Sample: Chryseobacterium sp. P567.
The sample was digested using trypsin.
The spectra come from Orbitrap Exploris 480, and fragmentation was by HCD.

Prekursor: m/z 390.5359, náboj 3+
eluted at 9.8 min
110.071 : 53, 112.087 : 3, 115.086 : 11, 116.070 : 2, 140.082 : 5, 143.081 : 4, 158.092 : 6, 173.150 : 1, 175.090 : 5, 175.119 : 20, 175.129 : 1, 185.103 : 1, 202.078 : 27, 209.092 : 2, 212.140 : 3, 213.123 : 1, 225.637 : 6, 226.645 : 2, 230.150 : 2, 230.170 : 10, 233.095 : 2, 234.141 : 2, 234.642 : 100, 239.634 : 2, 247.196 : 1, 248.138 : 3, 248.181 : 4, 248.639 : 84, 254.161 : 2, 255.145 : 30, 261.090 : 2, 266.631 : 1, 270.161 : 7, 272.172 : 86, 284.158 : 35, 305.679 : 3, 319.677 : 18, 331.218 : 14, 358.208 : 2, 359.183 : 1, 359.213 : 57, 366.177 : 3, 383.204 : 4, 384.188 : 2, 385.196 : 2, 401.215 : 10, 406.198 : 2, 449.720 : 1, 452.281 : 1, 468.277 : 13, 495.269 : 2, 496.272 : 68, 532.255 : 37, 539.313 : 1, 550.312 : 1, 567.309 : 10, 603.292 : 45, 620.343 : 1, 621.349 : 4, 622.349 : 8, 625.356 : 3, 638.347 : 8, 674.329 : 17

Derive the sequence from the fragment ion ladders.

For the precursor at m/z 390.5359 in charge state 3+, the neutral mass is 1168.586 Da.

y series read C-terminus first; origin at water plus a proton (19.018):
y1 175.119: +156.101 = R
y2 272.172: +97.053 = P
y3 401.215: +129.043 = E
y4 532.255: +131.040 = M
y5 603.292: +71.037 = A
y6 674.329: +71.037 = A
From the final y ion to the full peptide (MH+): 495.26 = maybe E + H, after taking off the terminal +229.16; order not shown

The b-ion series, read from the N-terminus, with a start of 1.007 (one proton):
b1 359.213: +358.206 = E with the terminal +229.16
b2 496.272: +137.059 = H
b3 567.309: +71.037 = A
b4 638.347: +71.038 = A

Match = [+229.1629]-EHAAMEPR, mass (calc.) = 1168.586 Da.

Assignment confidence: 0.99
Fragment matches: y2 272.172; b2(2+) 248.639; b2 496.272; b1 359.213; H immonium 110.071; y5 603.292; y4 532.255; b3(2+) 284.158; y2-17 255.145; y1 175.119; b4(2+) 319.677; y6 674.329; a1 331.218; a2 468.277; internal AA-28 115.086; b3 567.309; whole tag 230.170; y3 401.215; b4 638.347; y1-17 158.092; internal AA 143.081; y3-18 383.204; R-17 immonium 112.087; y2-18 254.161; internal ME 261.090; internal ME-28 233.095; b5(2+) 385.196; b2-18(2+) 239.634; y3-17 384.188; y7(2+) 406.198; b6(2+) 449.720; a3 539.313; y4(2+) 266.631